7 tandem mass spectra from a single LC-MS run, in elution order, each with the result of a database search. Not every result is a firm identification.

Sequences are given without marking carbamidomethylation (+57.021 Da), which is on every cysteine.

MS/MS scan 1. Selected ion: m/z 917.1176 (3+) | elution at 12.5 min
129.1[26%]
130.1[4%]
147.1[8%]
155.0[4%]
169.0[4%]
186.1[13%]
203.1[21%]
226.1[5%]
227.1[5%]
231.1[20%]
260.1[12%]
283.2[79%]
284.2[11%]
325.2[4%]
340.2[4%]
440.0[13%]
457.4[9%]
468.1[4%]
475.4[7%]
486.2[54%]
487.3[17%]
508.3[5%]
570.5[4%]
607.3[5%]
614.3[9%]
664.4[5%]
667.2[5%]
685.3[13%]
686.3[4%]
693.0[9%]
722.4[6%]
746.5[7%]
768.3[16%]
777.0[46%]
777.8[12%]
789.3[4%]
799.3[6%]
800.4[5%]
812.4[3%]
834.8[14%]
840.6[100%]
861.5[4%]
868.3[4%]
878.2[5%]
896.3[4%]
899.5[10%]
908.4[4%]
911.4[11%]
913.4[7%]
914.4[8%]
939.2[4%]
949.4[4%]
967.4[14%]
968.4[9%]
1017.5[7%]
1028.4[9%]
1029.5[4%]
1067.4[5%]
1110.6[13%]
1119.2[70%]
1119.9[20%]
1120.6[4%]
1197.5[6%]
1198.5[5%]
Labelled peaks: 147.1 -> y1+ +K, 260.1 -> y2+ +I, 486.2 -> y4+ +PE, 614.3 -> y5+ +K, 685.3 -> y6+ +A, 799.3 -> y7+ +N, 913.4 -> y8+ +N, 457.4 -> y8++, 1028.4 -> y9+ +N(deam), 664.4 -> y12++ +GNQ, 693.0 -> y13++ +G, 777.0 -> y15++ +PA, 812.4 -> y16++ +A, 899.5 -> y18++ +SS, 1119.2 -> y23++, 840.6 -> y26+++ +PGK, 231.1 -> b2+ +TE, 667.2 -> b7+, 1197.5 -> b13+, 861.5 -> b19++, 129.1 -> y1-H2O+, 896.3 -> y8-NH3+, 203.1 -> a2+, 768.3 -> y15-NH3++ or y15-H2O++, 967.4 -> b21-NH3++ or b21-H2O++, 911.4 -> prec-H2O+++, 487.3 -> y4+ M+1, 686.3 -> y6+ M+1, 1029.5 -> y9+ M+1, 1198.5 -> b13+ M+1
Top hit: TEPGKPGAVDSSAPAGGNQN(deam)NNAKPEIK - 40% or TEPGKPGAVDSSAPAGGNQNNN(deam)AKPEIK - 40% or TEPGKPGAVDSSAPAGGNQNN(deam)NAKPEIK - 15%

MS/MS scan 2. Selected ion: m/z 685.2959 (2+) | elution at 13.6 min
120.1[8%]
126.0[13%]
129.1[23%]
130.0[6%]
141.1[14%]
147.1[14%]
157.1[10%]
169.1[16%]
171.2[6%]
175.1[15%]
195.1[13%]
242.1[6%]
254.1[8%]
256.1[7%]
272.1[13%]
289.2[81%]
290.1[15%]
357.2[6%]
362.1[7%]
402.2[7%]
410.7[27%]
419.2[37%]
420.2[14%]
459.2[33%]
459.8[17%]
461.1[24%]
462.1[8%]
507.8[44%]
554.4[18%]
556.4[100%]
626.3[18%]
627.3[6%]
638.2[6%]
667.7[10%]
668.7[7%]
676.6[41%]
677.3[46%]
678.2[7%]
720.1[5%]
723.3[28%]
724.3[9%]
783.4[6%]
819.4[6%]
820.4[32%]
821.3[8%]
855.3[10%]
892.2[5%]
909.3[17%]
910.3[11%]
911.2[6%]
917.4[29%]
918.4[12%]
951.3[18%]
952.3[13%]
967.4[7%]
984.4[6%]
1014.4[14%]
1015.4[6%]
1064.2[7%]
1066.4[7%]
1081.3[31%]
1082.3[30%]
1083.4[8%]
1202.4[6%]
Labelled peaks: 175.1 -> y1+ +R, 289.2 -> y2+ +N, 461.1 -> y4+ +GD, 951.3 -> y9+, 1066.4 -> y10+ +D, 419.2 -> b3+ +RFD, 909.3 -> b8+, 1081.3 -> b10+ +GD, 157.1 -> y1-H2O+, 272.1 -> y2-NH3+, 402.2 -> b3-NH3+, 459.2 -> b4-NH3+, 892.2 -> b8-NH3+, 1064.2 -> b10-NH3+, 129.1 -> a1+, 676.6 -> prec-H2O++, 120.1 -> imm(F), 420.2 -> b3+ M+1, 462.1 -> y4+ M+1, 910.3 -> b8+ M+1, 952.3 -> y9+ M+1
Top hit: RFDGFGNN(deam)GDNR - 60%

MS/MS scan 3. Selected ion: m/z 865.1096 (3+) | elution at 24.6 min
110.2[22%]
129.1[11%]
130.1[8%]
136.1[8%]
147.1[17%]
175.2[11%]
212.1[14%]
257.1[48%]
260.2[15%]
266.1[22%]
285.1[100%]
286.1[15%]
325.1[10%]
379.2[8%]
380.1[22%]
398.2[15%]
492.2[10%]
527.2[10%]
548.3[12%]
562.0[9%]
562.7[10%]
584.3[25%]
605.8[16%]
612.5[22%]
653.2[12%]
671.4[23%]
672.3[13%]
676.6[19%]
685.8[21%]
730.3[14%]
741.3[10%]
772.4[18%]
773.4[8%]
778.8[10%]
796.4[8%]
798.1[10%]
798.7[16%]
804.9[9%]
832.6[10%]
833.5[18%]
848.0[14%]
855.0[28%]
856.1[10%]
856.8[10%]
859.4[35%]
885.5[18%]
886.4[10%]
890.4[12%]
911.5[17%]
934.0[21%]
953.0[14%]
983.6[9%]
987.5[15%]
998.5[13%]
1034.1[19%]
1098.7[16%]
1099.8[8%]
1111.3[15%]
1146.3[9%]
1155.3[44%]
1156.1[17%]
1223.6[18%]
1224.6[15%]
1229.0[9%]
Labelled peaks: 147.1 -> y1+ +K, 260.2 -> y2+ +I, 584.3 -> y5+ +PNL, 671.4 -> y6+ +S, 772.4 -> y7+ +T, 885.5 -> y8+ +L, 998.5 -> y9+ +L, 1223.6 -> y11+ +PQ, 612.5 -> y11++, 804.9 -> y14++ +HSC, 890.4 -> y16++ +N(deam)G, 934.0 -> y17++ +S, 983.6 -> y18++ +V, 1034.1 -> y19++ +T, 1098.7 -> y20++ +E, 1155.3 -> y21++ +I, 285.1 -> b2+ +HF, 398.2 -> b3+ +I, 527.2 -> b4+ +E, 605.8 -> b11++, 685.8 -> b12++ +C, 855.0 -> b15++ +PQL, 911.5 -> b16++ +L, 1111.3 -> b20++, 380.1 -> b3-H2O+, 796.4 -> b7-H2O+, 953.0 -> b17-H2O++, 257.1 -> a2+, 859.4 -> prec-H2O+++, 773.4 -> y7+ M+1, 886.4 -> y8+ M+1, 1224.6 -> y11+ M+1
Top hit: HFIETVSN(deam)GHSCPQLLTSPNLIK - 80%

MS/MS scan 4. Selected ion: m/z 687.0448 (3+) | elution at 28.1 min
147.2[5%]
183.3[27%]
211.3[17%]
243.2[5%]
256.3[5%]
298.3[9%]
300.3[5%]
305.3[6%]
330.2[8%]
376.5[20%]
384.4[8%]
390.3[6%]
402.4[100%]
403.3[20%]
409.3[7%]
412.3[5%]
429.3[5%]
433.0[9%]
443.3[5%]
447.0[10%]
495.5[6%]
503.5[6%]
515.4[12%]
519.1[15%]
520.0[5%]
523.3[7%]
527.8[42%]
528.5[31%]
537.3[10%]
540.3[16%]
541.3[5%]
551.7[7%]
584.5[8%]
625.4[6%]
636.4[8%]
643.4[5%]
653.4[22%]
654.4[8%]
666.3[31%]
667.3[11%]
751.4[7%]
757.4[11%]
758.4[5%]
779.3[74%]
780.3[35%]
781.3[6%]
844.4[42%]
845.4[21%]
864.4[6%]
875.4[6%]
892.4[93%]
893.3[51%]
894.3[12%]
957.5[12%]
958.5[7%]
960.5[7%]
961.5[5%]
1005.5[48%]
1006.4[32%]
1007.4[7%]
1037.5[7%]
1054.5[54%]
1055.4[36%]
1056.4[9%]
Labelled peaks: 147.2 -> y1+ +K, 402.4 -> y4+ +PGT, 515.4 -> y5+ +I, 643.4 -> y6+ +Q, 757.4 -> y7+ +N, 844.4 -> y8+ +S, 957.5 -> y9+ +L, 1054.5 -> y10+ +P, 527.8 -> y10++, 584.5 -> y11++ +L, 409.3 -> b4+, 537.3 -> b5+ +Q, 666.3 -> b6+ +E, 779.3 -> b7+ +I, 390.3 -> b7++, 892.4 -> b8+ +I, 447.0 -> b8++, 1005.5 -> b9+ +L, 551.7 -> b10++ +P, 625.4 -> y6-H2O+, 875.4 -> b8-NH3+, 751.4 -> a7+, 864.4 -> a8+, 519.1 -> b5-H2O+ or y10-H2O++, 403.3 -> y4+ M+1, 667.3 -> b6+ M+1, 758.4 -> y7+ M+1, 780.3 -> b7+ M+1, 845.4 -> y8+ M+1, 893.3 -> b8+ M+1, 958.5 -> y9+ M+1, 1006.4 -> b9+ M+1, 1055.4 -> y10+ M+1
Top hit: N(deam)GVHQEIILPLSNQIPGTK - 90%

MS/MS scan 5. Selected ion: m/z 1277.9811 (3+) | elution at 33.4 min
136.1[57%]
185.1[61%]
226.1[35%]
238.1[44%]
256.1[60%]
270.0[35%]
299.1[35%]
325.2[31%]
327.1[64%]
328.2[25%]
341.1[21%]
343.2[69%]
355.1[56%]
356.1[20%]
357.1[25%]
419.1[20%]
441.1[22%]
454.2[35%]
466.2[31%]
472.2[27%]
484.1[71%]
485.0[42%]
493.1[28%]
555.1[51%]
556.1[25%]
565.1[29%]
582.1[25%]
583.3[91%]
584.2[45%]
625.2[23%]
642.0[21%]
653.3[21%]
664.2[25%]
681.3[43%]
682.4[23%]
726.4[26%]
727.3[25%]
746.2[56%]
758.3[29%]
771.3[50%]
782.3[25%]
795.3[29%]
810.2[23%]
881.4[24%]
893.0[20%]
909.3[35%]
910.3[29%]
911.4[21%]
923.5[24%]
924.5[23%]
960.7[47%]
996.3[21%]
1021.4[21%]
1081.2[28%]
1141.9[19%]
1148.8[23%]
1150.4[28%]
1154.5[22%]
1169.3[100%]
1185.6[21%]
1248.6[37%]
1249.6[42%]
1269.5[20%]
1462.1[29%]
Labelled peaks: 343.2 -> y3+ +PVK, 472.2 -> y4+ +E, 923.5 -> y8+, 1248.6 -> y11+ +PLD, 1081.2 -> y19++, 1462.1 -> y26++, 327.1 -> b2+ +YY, 582.1 -> b5+ +PSA, 681.3 -> b6+ +V, 810.2 -> b7+ +E, 909.3 -> b8+ +V, 325.2 -> y3-H2O+, 493.1 -> b4-H2O+, 299.1 -> a2+, 653.3 -> a6+, 881.4 -> a8+, 565.1 -> b5-NH3+ or b10++, 136.1 -> imm(Y), 682.4 -> b6+ M+1
Top hit: YYPSAVEVYGPDVETIVQEEDAQPLDKPLIEPVK selected as M+1 - 85%

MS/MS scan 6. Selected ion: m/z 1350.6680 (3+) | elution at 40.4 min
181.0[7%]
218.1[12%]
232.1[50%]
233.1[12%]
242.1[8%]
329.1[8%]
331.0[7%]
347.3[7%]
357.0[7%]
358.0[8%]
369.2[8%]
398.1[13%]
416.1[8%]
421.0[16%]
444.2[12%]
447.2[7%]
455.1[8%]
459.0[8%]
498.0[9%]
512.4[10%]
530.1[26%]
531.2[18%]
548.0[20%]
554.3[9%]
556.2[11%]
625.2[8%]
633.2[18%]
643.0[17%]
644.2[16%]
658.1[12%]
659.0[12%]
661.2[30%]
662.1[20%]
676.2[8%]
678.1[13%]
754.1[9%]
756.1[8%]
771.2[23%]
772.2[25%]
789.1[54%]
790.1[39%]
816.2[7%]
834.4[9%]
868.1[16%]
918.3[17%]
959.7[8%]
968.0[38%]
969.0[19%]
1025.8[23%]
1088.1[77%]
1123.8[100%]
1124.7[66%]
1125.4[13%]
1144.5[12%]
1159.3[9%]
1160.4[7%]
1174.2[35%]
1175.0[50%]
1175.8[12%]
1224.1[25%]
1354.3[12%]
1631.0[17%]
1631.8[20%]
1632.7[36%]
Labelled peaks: 232.1 -> y2+ +GR, 347.3 -> y3+ +N(deam), 834.4 -> y7+, 968.0 -> y17++, 1025.8 -> y18++ +D, 1123.8 -> y20++ +PV, 1174.2 -> y21++ +T, 1088.1 -> y29+++, 218.1 -> b2+ +GC, 548.0 -> b6+, 661.2 -> b7+ +L, 331.0 -> b7++, 789.1 -> b8+ +Q, 1159.3 -> b11+ +PCL, 329.1 -> y3-H2O+, 556.2 -> y5-NH3+, 416.1 -> b5-NH3+, 530.1 -> b6-H2O+, 643.0 -> b7-H2O+, 771.2 -> b8-H2O+, 772.2 -> b8-NH3+, 633.2 -> a7+, 868.1 -> y15++ or b9-H2O+, 1160.4 -> b11+ M+1
Top hit: GCGSADLQPCLGQFLVTPVDVTSRPSSCLINFLLN(deam)GR - 85%

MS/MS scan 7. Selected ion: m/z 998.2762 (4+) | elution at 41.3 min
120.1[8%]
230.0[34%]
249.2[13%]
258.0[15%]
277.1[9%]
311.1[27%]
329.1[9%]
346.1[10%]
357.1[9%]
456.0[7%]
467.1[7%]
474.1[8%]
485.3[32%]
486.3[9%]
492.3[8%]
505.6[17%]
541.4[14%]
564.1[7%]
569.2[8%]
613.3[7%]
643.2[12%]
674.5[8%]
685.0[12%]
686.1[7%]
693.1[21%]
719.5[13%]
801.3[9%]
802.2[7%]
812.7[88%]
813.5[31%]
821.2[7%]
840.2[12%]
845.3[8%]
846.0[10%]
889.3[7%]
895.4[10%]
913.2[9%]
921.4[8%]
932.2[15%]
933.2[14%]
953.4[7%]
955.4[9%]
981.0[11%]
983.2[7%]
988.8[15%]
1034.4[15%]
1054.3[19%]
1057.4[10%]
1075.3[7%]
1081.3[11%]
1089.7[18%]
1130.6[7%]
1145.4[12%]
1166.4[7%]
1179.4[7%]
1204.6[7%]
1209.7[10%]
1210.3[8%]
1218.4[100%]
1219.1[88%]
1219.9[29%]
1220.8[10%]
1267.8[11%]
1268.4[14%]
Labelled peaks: 485.3 -> y4+, 613.3 -> y5+ +K, 492.3 -> y8++ +EQL, 932.2 -> y16++, 988.8 -> y17++ +L, 1054.3 -> y18++ +M, 1089.7 -> y19++ +A, 1218.4 -> y21++ +PC, 812.7 -> y21+++, 1267.8 -> y22++ +V, 311.1 -> b2+ +YM(ox), 564.1 -> b5+ +PGV, 693.1 -> b6+ +E, 840.2 -> b7+ +F, 953.4 -> b8+ +L, 541.4 -> b10++ +GA, 258.0 -> y2-NH3+, 467.1 -> y4-H2O+, 120.1 -> imm(F), 486.3 -> y4+ M+1
Top hit: YM(ox)PGVEFLGATDSAVPCAMLLNLAQVLQEQLKPLKK selected as M+1 - 50% or YM(ox)PGVEFLGATDSAVPCAMLLN(deam)LAQVLQEQLKPLKK - 5%

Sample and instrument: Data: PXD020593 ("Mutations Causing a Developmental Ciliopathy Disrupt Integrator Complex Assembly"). Species listed for the study: Drosophila melanogaster and Homo sapiens. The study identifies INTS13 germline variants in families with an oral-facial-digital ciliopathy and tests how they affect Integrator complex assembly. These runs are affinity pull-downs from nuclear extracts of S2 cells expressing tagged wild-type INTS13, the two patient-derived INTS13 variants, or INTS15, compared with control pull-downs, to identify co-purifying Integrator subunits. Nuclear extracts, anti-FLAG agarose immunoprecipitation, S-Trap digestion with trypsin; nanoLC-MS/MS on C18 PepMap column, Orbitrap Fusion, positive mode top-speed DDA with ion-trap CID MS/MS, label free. Experimental condition: strain: S2. The proteins underwent trypsin digestion. The experiment used Orbitrap Fusion as its mass spectrometer. Low-resolution MS/MS; allow 0.5 m/z on fragment masses.